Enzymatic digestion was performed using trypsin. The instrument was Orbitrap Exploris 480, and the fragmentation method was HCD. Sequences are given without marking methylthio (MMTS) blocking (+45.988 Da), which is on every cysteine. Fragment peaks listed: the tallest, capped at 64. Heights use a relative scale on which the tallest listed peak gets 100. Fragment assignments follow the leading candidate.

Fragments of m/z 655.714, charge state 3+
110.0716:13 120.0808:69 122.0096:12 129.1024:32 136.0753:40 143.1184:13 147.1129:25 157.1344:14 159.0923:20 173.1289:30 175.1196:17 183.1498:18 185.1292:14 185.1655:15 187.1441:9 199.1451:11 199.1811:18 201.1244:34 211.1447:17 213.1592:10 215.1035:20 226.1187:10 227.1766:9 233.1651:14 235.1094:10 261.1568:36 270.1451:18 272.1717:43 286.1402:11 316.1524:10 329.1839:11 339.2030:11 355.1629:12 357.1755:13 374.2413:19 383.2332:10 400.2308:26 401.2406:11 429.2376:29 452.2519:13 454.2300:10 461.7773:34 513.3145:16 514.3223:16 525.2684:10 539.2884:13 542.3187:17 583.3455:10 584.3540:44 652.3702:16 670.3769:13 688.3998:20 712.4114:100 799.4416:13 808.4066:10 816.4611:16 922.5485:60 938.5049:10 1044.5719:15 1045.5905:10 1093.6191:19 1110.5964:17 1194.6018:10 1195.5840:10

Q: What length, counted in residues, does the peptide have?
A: Number of residues: 19.

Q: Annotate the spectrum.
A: 175.1196 is y1 +R; 272.1717 is y2 +P; 400.2308 is y3 +Q; 513.3145 is y4 +L; 584.3540 is y5 +A; 712.4114 is y6 +Q; 922.5485 is y8 +PL; 461.7773 is y8++; 1093.6191 is y10 +GN; 270.1451 is b3-H2O; 357.1755 is b4-H2O; 583.3455 is b6-H2O; 670.3769 is b7-H2O; 329.1839 is SLAG internal; 339.2030 is PLQ internal; 401.2406 is SLSL internal

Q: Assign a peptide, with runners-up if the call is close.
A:
* SSLSLLSLAGNPLQALQPR (prob. 99%)